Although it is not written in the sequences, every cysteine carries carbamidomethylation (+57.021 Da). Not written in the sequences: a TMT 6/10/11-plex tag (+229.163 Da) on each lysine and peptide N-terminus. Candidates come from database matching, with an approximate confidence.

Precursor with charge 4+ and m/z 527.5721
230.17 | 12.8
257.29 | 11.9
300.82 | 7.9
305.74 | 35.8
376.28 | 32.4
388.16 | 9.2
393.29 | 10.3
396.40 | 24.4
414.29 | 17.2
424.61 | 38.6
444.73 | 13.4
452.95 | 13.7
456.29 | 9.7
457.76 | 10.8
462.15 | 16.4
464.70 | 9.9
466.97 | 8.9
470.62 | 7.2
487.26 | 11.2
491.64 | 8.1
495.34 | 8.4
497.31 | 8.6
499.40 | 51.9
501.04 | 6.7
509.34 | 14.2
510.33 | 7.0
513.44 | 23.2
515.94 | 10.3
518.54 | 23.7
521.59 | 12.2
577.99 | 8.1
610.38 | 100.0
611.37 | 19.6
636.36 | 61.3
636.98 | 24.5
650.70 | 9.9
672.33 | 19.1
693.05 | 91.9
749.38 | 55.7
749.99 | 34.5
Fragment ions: 376.28 = y1, 513.44 = y2, 257.29 = y2++, 610.38 = y3, 305.74 = y3++, 414.29 = b2, 672.33 = b4, 457.76 = b6++, 636.36 = b7++, 693.05 = b8++, 749.38 = b9++, 495.34 = y2-H2O, 611.37 = y3 13C
Peptide call: SPEELEKLLPHK
Posterior probability: 0.99
Mods: only the fixed ones
Chemical formula: C88[13C]12H166N19[15N]3O26
Theoretical neutral mass: 2106.2657 Da
Mass error: -3.0 ppm
Bonds covered: 8 of 11
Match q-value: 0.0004
From protein: Glucose-6-phosphate isomerase (Gpi, Q6P6V0)
Taxon: Rattus norvegicus
Order not fixed by the main ion series: S1-P2, L5-E6

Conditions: The origin of the sample is Rattus norvegicus. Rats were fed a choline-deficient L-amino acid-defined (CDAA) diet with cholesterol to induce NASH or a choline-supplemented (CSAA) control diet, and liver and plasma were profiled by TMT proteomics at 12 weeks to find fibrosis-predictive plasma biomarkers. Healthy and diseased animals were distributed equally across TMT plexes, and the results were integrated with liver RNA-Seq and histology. Sample details: strain: Han Wistar (RjHan:WI); time: 12 weeks on diet; diet: CDAA and CSAA animals mixed in one TMT plex. The sample was digested using trypsin. Acquired on Orbitrap Fusion Lumos with CID. Expect fragment mass errors of up to 0.5 m/z.